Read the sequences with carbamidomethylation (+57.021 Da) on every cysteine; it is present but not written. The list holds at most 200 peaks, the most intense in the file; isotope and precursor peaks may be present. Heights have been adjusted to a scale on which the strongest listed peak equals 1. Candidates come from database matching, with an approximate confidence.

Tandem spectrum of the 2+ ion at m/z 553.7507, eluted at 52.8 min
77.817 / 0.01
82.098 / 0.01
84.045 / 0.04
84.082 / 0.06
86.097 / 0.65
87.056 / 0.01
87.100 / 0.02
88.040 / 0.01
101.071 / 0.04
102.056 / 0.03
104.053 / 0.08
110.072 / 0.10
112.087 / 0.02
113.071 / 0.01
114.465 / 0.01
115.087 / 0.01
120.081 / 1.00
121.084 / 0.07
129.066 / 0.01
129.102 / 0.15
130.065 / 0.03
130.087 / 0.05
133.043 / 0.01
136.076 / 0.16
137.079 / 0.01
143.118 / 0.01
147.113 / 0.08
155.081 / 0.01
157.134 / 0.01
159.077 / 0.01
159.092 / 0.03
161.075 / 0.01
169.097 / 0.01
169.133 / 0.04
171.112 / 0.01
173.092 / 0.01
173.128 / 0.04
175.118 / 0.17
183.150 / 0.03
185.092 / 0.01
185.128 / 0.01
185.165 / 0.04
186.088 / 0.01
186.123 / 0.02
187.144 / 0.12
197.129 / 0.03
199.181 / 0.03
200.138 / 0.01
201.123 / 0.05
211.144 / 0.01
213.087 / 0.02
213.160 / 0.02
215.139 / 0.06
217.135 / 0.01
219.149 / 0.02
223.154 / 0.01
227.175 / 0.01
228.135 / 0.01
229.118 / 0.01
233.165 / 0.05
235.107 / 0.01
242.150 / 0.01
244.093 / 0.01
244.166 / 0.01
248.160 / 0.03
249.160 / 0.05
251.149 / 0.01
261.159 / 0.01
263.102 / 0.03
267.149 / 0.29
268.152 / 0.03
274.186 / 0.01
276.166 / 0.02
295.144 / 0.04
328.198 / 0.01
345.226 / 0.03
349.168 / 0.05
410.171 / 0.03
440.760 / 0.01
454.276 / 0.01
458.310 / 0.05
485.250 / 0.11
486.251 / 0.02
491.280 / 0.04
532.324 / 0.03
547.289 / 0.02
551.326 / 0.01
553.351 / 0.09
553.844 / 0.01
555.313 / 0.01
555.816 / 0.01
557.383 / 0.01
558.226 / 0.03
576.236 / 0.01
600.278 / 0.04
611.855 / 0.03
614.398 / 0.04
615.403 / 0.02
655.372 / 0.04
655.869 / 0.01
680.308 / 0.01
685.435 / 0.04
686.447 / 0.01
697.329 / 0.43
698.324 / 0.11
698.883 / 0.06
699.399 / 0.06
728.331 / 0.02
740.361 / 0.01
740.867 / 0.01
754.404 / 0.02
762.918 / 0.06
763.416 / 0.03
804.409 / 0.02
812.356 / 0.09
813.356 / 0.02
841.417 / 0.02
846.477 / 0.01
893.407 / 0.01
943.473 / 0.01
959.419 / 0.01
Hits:
* FFDPDFYR (confidence 99%)
Molecular formula: C55H67N11O14
Error: -0.0 ppm
Backbone bonds with an ion: 6 of 7
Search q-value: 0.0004
Residues the ladder does not order: F6-Y7
Annotated peaks: 120.08 [imm(F)]; 697.33 [y5]; 267.15 [a2]; 175.12 [y1]; 136.08 [imm(Y)]; 485.25 [y3]; 812.36 [y6]; 121.08 [imm(F) 13C]; 349.17 [y5++]; 295.14 [b2]; 600.28 [y4]; 268.15 [a2 13C]; 410.17 [b3]; 263.10 [internal FD]; 486.25 [y3 13C]; 112.09 [imm(R-NH3)]; 213.09 [internal DP]; 813.36 [y6 13C]; 235.11 [internal FD-CO]; 959.42 [y7]; 88.04 [imm(D)]; 680.31 [y5-NH3]; 137.08 [imm(Y) 13C]; 185.09 [internal DP-CO]

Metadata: Proteolysis: trypsin. Mass spectrometer: Q Exactive HF.